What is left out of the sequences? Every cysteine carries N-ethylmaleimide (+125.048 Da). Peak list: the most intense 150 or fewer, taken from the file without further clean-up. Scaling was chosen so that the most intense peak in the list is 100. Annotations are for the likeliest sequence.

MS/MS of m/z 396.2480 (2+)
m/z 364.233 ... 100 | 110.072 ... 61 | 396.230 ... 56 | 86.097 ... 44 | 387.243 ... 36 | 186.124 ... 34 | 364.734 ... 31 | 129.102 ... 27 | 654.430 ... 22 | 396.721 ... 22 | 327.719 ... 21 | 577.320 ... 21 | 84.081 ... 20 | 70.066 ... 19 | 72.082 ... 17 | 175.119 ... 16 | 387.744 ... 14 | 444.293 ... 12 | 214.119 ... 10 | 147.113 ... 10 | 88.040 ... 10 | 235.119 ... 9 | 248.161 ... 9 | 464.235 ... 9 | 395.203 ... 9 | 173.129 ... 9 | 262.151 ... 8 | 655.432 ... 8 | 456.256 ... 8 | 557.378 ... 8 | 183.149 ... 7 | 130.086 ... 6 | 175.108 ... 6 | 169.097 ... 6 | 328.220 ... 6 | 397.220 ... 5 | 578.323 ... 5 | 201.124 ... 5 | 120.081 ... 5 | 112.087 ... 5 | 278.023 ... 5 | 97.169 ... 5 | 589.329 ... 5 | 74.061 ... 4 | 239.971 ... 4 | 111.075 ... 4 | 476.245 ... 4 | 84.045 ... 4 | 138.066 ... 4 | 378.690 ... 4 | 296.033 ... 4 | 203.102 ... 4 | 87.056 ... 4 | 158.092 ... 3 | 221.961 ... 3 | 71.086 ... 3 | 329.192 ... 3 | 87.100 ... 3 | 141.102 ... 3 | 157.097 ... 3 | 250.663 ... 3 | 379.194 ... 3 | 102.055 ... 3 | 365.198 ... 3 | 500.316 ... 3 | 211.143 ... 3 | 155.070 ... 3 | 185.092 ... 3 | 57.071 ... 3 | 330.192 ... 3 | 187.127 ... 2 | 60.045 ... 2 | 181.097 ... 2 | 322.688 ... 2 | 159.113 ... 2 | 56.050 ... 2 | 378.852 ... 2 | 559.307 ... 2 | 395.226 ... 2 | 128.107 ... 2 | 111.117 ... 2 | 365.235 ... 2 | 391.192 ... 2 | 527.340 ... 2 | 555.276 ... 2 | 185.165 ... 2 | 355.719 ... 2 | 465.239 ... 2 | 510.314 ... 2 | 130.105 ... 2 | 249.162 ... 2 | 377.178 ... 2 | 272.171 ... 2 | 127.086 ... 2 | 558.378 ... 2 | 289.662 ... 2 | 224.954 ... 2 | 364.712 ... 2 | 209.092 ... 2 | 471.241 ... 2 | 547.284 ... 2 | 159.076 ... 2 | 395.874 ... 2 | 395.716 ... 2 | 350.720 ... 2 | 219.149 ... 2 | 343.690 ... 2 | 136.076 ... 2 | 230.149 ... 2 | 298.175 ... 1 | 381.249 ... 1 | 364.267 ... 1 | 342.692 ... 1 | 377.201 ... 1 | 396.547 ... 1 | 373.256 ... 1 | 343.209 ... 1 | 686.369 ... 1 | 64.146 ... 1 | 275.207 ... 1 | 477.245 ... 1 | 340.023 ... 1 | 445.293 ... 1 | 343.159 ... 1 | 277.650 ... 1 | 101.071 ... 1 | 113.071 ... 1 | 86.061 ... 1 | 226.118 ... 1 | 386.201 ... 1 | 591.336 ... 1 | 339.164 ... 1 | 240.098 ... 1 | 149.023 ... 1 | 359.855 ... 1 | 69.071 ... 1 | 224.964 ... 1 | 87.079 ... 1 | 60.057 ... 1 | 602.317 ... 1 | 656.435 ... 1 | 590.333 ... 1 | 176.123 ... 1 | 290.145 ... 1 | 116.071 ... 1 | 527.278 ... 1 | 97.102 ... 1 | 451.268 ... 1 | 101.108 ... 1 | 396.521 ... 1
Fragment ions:
m/z 70.066: immonium P
m/z 72.082: immonium V
m/z 86.097: immonium L/I
m/z 87.100: immonium L/I iso1
m/z 110.072: immonium H
m/z 111.075: immonium H iso1
m/z 112.087: immonium R-NH3
m/z 158.092: y1-NH3
m/z 175.119: y1
m/z 176.123: y1 iso1
m/z 235.119: b2
m/z 327.719: y6 2+
m/z 328.220: y6 2+ iso1
m/z 330.192: b3-H2O
m/z 373.256: y3
m/z 381.249: int. PIAV
m/z 387.243: precursor-H2O 2+
m/z 387.744: precursor-H2O 2+ iso1
m/z 444.293: y4
m/z 445.293: y4 iso1
m/z 557.378: y5
m/z 558.378: y5 iso1
m/z 654.430: y6
m/z 655.432: y6 iso1
m/z 656.435: y6 iso2
Call: HPIAVVR
ID confidence: 98%
Elemental formula: C36H62N12O8
Calculated monoisotopic mass: 790.4814 Da
Precursor error: +0.1 ppm
Intensity explained: 33%
Bonds covered: 5 of 6
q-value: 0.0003
Source protein: LD02225p (Utx, Q9VL07)
Protein positions: 690-696
Observed mass: 790.481 Da

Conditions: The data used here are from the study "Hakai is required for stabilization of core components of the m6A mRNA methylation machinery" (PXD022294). Source organism: Drosophila melanogaster. Sample conditions: strain: S2R+; material: cells; genotype: control knockdown (lacZ dsRNA). The digestion used trypsin. Instrument: Q Exactive Plus; fragmentation: HCD.